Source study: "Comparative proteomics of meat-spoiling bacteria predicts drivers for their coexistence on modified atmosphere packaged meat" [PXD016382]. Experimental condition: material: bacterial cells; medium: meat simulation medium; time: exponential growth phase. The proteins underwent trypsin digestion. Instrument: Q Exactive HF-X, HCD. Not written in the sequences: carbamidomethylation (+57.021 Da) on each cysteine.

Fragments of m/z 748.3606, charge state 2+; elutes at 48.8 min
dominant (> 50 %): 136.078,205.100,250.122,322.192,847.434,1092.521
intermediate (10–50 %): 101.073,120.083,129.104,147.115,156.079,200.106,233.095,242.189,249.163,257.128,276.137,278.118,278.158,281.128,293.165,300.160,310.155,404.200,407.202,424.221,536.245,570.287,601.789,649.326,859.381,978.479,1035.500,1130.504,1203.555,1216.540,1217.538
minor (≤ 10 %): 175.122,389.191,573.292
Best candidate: FGAQGGMPTLEEMK [very high]
Modified residues: none | Elemental formula: C64H102N16O21S2 | Precursor error: +14.7 ppm | Intensity explained: 59% | Backbone bonds with an ion: 11 of 13 | Source protein: Ribokinase (rbsK, A0A7Z8CX20) | Position in protein: 276-289 | Organism: Carnobacterium divergens | Precursor neutral mass: 1494.707 Da | Residues whose order the peaks leave open: F1-G2, P8-T9
Assignments:
847.434 → y7
1092.521 → y10
205.100 → b2
120.083 → immonium F
276.137 → b3
1035.500 → y9
147.115 → y1
101.073 → immonium Q
601.789 → y11-18^2+
129.104 → y1-18
536.245 → y4
200.106 → int(AQ)
278.158 → y2
978.479 → y8
404.200 → b4
407.202 → y3
1203.555 → y11-17
570.287 → int(PTLEE)
424.221 → y7^2+
257.128 → int(GAQ)
649.326 → y5
389.191 → y3-18